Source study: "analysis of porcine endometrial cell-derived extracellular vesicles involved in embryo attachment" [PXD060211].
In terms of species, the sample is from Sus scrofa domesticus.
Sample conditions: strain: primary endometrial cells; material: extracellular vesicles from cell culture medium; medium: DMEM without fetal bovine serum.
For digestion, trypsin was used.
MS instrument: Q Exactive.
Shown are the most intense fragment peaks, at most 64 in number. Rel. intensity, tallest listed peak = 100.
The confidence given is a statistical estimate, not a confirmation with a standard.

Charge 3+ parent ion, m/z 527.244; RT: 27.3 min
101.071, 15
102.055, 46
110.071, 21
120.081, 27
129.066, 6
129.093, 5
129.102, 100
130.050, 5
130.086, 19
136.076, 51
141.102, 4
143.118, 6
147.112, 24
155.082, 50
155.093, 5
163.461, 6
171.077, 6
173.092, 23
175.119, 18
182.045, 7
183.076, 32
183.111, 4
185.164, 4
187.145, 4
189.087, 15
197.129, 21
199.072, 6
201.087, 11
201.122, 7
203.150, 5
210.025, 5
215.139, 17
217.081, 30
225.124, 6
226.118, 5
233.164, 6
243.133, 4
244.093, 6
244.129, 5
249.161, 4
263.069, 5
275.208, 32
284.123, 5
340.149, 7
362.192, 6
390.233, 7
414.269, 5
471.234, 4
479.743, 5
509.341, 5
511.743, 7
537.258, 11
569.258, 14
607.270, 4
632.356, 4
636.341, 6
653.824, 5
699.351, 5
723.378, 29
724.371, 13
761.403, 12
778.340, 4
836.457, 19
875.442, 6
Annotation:
147.11  y1 +K
275.21  y2 +K
390.23  y3 +D
632.36  y5 +EL
761.40  y6 +E
875.44  y7 +N
511.74  y8++ +M[Oxidation]
569.26  y9++ +D
201.09  b2 +EA
129.10  y1-H2O
130.09  y1-NH3
479.74  y8-CH4SO++
537.26  y9-CH4SO++
183.08  b2-H2O
102.06  a1
173.09  a2
Candidate peptides:
1) EAELDM[Oxidation]NEELDKK (prob. 0.99)
Modifications: oxidation on M6
Molecular formula: C64H106N16O28S
Theoretical neutral mass: 1578.7083 Da
Bonds covered: 9 of 12
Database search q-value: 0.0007
Residues whose order the peaks leave open: E1-A2, E3-L4, E9-L10